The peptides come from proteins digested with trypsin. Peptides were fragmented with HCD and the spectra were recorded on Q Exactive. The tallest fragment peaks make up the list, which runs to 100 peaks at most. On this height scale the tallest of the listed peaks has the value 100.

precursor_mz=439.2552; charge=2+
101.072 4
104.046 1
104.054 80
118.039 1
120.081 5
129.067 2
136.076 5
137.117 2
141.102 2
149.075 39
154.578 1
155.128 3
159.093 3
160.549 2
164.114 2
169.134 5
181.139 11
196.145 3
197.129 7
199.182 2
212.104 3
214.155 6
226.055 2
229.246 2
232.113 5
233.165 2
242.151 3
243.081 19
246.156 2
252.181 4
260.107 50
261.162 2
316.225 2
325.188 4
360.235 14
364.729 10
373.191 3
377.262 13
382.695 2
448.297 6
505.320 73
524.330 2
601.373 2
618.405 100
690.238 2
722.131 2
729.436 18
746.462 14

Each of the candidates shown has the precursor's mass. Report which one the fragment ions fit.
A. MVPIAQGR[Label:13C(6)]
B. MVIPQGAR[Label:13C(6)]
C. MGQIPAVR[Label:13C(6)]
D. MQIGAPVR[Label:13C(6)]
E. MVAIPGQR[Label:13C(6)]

D fits best.

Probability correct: 99%
Peak labels: 181.139 = y1 | 377.262 = y3 | 448.297 = y4 | 505.320 = y5 | 618.405 = y6 | 746.462 = y7 | 260.107 = b2 | 373.191 = b3 | 164.114 = y1-17 | 360.235 = y3-17 | 601.373 = y6-17 | 729.436 = y7-17 | 243.081 = b2-17 | 232.113 = a2 | 129.067 = int GA | 169.134 = int PV-28 | 197.129 = int PV | 214.155 = int QI-28 | 242.151 = int QI | 325.188 = int GAPV | 101.072 = imm. Q | 104.054 = imm. M